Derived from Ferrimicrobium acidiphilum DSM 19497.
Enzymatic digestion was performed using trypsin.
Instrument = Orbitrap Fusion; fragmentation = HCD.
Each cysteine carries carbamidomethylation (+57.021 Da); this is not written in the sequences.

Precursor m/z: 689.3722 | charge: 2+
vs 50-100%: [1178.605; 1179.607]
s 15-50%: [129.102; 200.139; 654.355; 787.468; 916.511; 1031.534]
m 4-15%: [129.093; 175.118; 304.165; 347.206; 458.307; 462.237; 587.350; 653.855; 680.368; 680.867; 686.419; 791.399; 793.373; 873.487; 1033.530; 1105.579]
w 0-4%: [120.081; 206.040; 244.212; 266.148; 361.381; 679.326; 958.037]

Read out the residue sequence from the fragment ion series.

For precursor m/z 689.3722 and charge 2+: neutral mass 1376.730 Da.

y fragments, read from the C-terminus, starting with one water and one proton (19.018):
y1 175.118: +156.100 = R
y? 458.307: +283.189 = an unread stretch
y? 587.350: +129.043 = E
y? 686.419: +99.069 = V
y? 787.468: +101.049 = T
y? 916.511: +129.043 = E
y? 1031.534: +115.023 = D
y? 1178.605: +147.071 = F
Difference between MH+ and the last y ion: 199.13 = perhaps A + K (order unknown)

b series (read from the N-terminus; start 1.007, a proton):
b2 200.139: +199.132 = perhaps A + K (order unknown)
b3 347.206: +147.067 = F
b4 462.237: +115.031 = D
b? 791.399: +329.162 = an unread stretch
b? 1033.530: +242.131 = perhaps E + L/I, or K + N (order unknown)
Between the last b ion and the whole peptide (MH+ - H2O): 326.20 = an unread stretch

Across the two ladders, b 1033.530 to the complement of y 458.307: 113.09 = L/I
Across the two ladders, b 1033.530 to the complement of y 175.118: 170.10 = perhaps A + V, or G + L/I (order unknown)

These steps get as far as [199.132 Da]FDETVEL[170.10 Da]R, leaving the gaps open. L is written for L/I.

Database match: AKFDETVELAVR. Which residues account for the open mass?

199.132: AK, 199.132 by calculation
170.10: AV, 170.106 by calculation
Whole peptide: calculated 1376.730 Da, measured 1376.730.

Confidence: 99%
Marked peaks: 120.08 imm F | 175.12 y1 | 200.14 b2 | 347.21 b3 | 458.31 y4 | 462.24 b4 | 587.35 y5 | 653.86 y11^2 | 654.36 y11^2+i | 680.37 prec-18^2 | 680.87 prec-17^2 | 686.42 y6 | 787.47 y7 | 791.40 b7 | 916.51 y8 | 1031.53 y9 | 1033.53 b9 | 1178.61 y10 | 1179.61 y10+i